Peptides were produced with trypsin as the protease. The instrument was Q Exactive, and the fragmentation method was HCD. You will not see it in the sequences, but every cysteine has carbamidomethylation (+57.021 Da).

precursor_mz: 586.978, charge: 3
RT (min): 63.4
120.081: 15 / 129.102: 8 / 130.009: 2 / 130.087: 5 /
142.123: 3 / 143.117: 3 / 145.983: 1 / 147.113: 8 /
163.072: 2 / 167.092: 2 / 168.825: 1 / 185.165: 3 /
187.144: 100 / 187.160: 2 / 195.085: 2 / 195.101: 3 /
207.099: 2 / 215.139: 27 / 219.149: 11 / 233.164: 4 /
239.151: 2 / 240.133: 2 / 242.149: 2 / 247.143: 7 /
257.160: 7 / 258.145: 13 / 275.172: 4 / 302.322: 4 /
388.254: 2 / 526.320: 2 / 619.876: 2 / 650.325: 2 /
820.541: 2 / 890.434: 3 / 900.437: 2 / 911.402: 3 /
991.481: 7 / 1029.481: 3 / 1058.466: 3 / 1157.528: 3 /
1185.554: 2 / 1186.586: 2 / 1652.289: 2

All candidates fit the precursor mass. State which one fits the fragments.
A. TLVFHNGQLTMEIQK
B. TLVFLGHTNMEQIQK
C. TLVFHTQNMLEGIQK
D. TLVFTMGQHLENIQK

Answer: B

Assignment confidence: 0.99
Assigned peaks:
F immonium: 120.081
y1-H2O+: 129.102
y1-NH3+: 130.087
y1+: 147.113
GH-CO internal: 167.092
a2+: 187.144
GH internal: 195.085
b2+: 215.139
VF-CO internal: 219.149
QI internal: 242.149
VF internal: 247.143
y2-H2O+: 257.160
y2-NH3+: 258.145
y2+: 275.172
y3+: 388.254
y7+: 890.434
y8+: 991.481
y10+: 1185.554